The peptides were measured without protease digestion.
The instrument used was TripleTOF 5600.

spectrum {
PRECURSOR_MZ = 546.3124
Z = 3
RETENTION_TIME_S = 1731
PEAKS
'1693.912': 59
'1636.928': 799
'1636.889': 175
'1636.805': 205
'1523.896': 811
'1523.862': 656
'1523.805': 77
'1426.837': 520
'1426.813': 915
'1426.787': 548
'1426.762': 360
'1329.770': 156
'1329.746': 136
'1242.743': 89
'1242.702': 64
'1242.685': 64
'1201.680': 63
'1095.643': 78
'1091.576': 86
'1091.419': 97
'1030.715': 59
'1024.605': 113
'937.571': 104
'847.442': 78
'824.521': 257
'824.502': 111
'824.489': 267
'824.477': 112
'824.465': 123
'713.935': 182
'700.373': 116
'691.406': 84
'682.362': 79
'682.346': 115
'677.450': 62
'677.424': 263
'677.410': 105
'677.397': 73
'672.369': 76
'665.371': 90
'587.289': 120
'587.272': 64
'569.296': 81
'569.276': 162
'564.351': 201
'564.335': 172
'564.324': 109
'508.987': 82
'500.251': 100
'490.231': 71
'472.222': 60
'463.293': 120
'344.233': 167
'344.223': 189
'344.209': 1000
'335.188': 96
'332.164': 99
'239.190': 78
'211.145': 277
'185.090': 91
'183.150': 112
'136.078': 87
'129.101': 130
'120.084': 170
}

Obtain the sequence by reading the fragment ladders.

With a charge of 3+, the precursor at m/z 546.3124 amounts to 1635.915 Da as a neutral molecule.

From the C-terminus, the y series, with water plus one proton (19.018) as its origin:
y ion 335.188: +316.170 = residues not identified by this step
y ion 463.293: +128.105 = K
y ion 564.335: +101.042 = T
y ion 677.424: +113.089 = L/I
y ion 824.489: +147.065 = F
y ion 937.571: +113.082 = L/I
y ion 1024.605: +87.034 = S
y ion 1095.643: +71.038 = A
y ion 1242.702: +147.059 = F
y ion 1329.746: +87.044 = S
y ion 1426.787: +97.041 = P
Between the last y ion and the whole peptide (MH+): 210.14 = perhaps L/I + P (order unknown)

For the b series, read from the N-terminus and start from a proton (1.007):
b2 211.145: +210.138 = perhaps L/I + P (order unknown)
b ion 700.373: +489.228 = residues not identified by this step

Partial sequence: [210.138]PSFASLFLTK[316.170]. I and L are not distinguished.

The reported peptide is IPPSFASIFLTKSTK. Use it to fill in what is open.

- IP: calculated 210.137, observed 210.138
- STK: calculated 316.175, observed 316.170
Total: 1635.924 Da calculated, 1635.915 Da from the precursor.

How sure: 0.99
Peak labels: y1-H2O at 129.10, a2 at 183.15, b2 at 211.15, internal PSF at 332.16, y3 at 335.19, y4 at 463.29, internal PSFAS at 490.23, internal PPSFA at 500.25, y5 at 564.34, internal PPSFAS at 587.29, y12++ at 665.37, a7 at 672.37, y6 at 677.42, b7-H2O at 682.36, b7 at 700.37, y7 at 824.49, y8 at 937.57, y9 at 1024.61, y10 at 1095.64, y11 at 1242.70, y12 at 1329.75, y13 at 1426.79, y14 at 1523.86, precursor at 1636.93